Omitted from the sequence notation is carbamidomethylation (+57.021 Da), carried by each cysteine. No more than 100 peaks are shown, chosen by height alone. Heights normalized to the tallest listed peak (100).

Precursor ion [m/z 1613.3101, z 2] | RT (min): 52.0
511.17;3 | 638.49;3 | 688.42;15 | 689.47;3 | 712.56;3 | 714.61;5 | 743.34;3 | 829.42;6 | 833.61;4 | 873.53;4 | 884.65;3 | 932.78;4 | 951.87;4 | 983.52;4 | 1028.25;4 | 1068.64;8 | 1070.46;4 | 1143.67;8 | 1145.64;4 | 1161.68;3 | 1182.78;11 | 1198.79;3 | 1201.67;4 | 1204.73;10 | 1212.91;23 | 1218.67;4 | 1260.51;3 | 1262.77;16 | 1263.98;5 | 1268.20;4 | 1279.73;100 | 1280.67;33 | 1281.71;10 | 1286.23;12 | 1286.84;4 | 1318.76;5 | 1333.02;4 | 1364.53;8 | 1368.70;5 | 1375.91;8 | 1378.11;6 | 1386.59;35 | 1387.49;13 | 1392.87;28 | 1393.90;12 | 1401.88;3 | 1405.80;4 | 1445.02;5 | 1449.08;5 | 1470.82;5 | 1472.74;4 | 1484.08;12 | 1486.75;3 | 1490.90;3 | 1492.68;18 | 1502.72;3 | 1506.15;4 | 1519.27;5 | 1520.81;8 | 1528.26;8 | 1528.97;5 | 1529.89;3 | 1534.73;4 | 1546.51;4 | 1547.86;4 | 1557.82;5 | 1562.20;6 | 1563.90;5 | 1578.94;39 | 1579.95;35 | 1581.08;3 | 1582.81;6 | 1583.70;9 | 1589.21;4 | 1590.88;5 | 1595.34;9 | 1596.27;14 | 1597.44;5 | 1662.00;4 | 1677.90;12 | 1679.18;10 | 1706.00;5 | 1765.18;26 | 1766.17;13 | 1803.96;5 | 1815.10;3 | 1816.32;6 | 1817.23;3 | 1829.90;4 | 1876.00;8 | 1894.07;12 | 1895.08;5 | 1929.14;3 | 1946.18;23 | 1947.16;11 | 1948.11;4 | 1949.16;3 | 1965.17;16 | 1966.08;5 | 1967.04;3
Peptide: VAAPDTVFPFSQAESVWLPNHKDVLETAR with an M+1 precursor - 0.55; or VAAPDTVFPFSQ(+0.98)AESVWLPNHKDVLETAR - 0.15; or VAAPDTVFPFSQAESVWLPN(+0.98)HKDVLETAR - 0.05
Precursor neutral mass: 3224.606 Da (M+1 peak)
Ions assigned, assuming the first: 688.42 y6 | 689.47 y6+i | 1068.64 y9 | 1182.78 y10 | 1212.91 y21^2 | 1262.77 y11-17 | 1279.73 y11 | 1280.67 y11+i | 1286.23 y22^2 | 1375.91 y12-17 | 1386.59 y24^2 | 1392.87 y12 | 1393.90 y12+i | 1492.68 y26^2 | 1547.86 b15 | 1578.94 y13 | 1579.95 y13+i | 1677.90 y14 | 1765.18 y15 | 1766.17 y15+i | 1815.10 b17-18 | 1876.00 y16-18 | 1894.07 y16 | 1895.08 y16+i | 1929.14 b18-17 | 1946.18 b18 | 1947.16 b18+i | 1965.17 y17 | 1966.08 y17+i

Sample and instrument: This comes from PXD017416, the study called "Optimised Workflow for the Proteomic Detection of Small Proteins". Organism of origin: Bacillus subtilis subsp. subtilis str. 168. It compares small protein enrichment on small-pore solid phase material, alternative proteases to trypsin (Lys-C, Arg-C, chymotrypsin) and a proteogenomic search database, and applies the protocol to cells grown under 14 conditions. The peptides come from proteins digested with trypsin. Precursor fragmentation: CID. Fragment tolerance: 0.5 m/z.